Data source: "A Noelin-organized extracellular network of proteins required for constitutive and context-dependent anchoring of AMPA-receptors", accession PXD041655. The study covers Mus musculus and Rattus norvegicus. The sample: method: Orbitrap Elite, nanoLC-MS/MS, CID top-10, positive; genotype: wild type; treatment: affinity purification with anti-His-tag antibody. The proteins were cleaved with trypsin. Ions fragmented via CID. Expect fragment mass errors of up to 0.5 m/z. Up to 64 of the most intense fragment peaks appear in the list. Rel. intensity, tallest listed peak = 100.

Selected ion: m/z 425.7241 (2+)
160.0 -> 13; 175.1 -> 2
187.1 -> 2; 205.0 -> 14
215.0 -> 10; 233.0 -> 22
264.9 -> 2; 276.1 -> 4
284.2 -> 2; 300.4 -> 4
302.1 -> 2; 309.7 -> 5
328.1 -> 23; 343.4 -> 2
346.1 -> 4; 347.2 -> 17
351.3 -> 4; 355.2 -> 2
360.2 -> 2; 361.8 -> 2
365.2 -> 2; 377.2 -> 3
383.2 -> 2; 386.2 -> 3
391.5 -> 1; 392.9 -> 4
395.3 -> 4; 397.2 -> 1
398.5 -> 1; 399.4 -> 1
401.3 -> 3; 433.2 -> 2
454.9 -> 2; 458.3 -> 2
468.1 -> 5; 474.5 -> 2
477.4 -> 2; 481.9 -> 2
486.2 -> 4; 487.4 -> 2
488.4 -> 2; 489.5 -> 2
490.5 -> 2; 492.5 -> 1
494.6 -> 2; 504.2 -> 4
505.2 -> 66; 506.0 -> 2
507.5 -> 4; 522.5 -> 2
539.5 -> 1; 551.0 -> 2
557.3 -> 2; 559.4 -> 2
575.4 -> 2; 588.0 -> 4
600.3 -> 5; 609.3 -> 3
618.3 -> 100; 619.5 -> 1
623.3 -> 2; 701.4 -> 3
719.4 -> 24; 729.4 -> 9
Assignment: MTLSAATR
Certainty: 99%
Close rivals: none
PTMs: none | Monoisotopic mass: 849.4378 Da | Precursor error: -4.9 ppm | Cleavages seen: 7 of 7 | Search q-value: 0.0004 | Taxon: Mus musculus
Matched peaks:
| m/z | ion |
|---|---|
| 175.1 | y1+ |
| 205.0 | a2+ |
| 215.0 | b2-H2O+ |
| 233.0 | b2+ |
| 276.1 | y2+ |
| 309.7 | y6++ |
| 328.1 | b3-H2O+ |
| 346.1 | b3+ |
| 347.2 | y3+ |
| 433.2 | b4+ |
| 486.2 | b5-H2O+ |
| 504.2 | b5+ |
| 505.2 | y5+ |
| 600.3 | y6-H2O+ |
| 618.3 | y6+ |
| 701.4 | y7-H2O+ |
| 719.4 | y7+ |